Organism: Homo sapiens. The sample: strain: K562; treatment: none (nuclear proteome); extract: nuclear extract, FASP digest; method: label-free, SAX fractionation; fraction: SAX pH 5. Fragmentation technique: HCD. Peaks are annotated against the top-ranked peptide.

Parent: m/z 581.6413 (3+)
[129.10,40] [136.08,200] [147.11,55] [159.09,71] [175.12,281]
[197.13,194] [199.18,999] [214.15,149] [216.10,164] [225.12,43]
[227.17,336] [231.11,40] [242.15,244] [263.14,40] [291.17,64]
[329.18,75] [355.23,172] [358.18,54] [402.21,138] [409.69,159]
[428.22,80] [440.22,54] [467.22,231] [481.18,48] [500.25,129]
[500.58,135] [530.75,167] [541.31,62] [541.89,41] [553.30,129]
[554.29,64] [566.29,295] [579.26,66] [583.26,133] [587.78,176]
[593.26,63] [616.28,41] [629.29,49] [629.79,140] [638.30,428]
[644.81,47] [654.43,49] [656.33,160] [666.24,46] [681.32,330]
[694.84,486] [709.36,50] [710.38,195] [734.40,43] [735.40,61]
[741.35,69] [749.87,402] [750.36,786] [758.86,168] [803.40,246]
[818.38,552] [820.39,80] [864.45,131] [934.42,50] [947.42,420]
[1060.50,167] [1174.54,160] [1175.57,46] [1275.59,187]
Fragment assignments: 175.12 is y1+, 467.22 is y3+, 566.29 is y4+, 681.32 is y5+, 818.38 is y6+, 409.69 is y6++, 947.42 is y7+, 1060.50 is y8+, 530.75 is y8++, 1174.54 is y9+, 587.78 is y9++, 1275.59 is y10+, 638.30 is y10++, 694.84 is y11++, 758.86 is y12++, 227.17 is b2+, 355.23 is b3+, 579.26 is y9-NH3++, 629.29 is y10-H2O++, 749.87 is y12-H2O++, 750.36 is y12-NH3++, 199.18 is a2+, 214.15 is int. LQ-CO, 216.10 is int. TN, 242.15 is int. LQ, 263.14 is int. VY, 329.18 is int. LTN, 136.08 is imm. Y
Top candidate: LLQLTNLEHDVYER 0.99
Modifications: none; Monoisotopic mass: 1741.8999 Da; Mass error: +1.2 ppm; Bonds covered: 11 of 13; From protein: Histone deacetylase complex subunit SAP130 (SAP130, Q9H0E3); Protein's organism: Homo sapiens; Order taken from the database: Y12-E13